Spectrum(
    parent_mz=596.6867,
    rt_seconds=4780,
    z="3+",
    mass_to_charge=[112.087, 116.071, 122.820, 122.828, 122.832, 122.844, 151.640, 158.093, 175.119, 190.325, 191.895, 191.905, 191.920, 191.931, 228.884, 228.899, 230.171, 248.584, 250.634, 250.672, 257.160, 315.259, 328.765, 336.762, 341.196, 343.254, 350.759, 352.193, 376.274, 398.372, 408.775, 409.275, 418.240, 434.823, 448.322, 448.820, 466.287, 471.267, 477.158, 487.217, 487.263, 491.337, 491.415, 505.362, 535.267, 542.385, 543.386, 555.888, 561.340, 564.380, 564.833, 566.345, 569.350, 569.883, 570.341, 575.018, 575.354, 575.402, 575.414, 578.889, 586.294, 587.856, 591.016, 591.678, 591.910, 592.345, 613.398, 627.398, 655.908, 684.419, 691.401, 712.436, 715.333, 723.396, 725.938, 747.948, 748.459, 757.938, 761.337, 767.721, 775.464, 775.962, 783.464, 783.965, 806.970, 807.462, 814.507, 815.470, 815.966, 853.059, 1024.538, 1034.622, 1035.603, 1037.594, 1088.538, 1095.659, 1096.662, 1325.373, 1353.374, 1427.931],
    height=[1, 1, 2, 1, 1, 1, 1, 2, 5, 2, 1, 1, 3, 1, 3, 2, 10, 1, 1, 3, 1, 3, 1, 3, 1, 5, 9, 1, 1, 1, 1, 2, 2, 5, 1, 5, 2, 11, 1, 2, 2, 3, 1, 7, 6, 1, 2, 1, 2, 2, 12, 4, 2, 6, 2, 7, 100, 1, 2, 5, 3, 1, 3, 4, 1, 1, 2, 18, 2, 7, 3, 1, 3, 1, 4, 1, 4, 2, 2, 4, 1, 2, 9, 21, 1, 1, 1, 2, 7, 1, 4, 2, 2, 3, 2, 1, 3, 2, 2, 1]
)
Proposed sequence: [+229.1629]-IK[+229.1629]PVLEN[+0.9840]GGM[+15.9949]VR (prob. 99%)
PTMs: a TMT 6/10/11-plex tag on the N-terminus, a TMT 6/10/11-plex tag on K2, deamidation on N7 and oxidation on M10
Elemental formula: C73[13C]8H140N18[15N]2O22S
Theoretical neutral mass: 1787.0381 Da
Precursor mass error: +0.1 ppm
Share of listed intensity explained: 54%
Backbone bonds with an ion: 10 of 11
Protein match: Ribosome-binding ATPase YchF (ychF, A0A0D6U9B0)
Organism: Lacticaseibacillus rhamnosus
Ion assignments:
175.119	y1
535.267	y5
1088.538	y10
723.396	y11(2+)
343.254	b1
350.759	b2(2+)
448.820	b4(2+)
505.362	b5(2+)
569.883	b6(2+)
627.398	b7(2+)
655.908	b8(2+)
684.419	b9(2+)
757.938	b10(2+)
807.462	b11(2+)
158.093	y1-17
257.160	y2-17
471.267	y5-64
586.294	y6-64
715.333	y7-64
1024.538	y10-64
691.401	y11-64(2+)
315.259	a1
575.354	p-64(3+)
591.016	p-17(3+)
112.087	Imm-R-17
230.171	intact tag

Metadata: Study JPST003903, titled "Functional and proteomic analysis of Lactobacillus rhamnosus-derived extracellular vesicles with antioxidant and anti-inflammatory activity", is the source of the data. The sample comes from Lacticaseibacillus rhamnosus. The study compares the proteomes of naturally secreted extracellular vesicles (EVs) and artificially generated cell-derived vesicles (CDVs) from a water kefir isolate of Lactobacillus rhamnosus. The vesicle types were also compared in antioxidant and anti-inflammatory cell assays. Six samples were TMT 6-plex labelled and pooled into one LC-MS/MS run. Proteins were digested with trypsin. MS/MS fragmentation: HCD.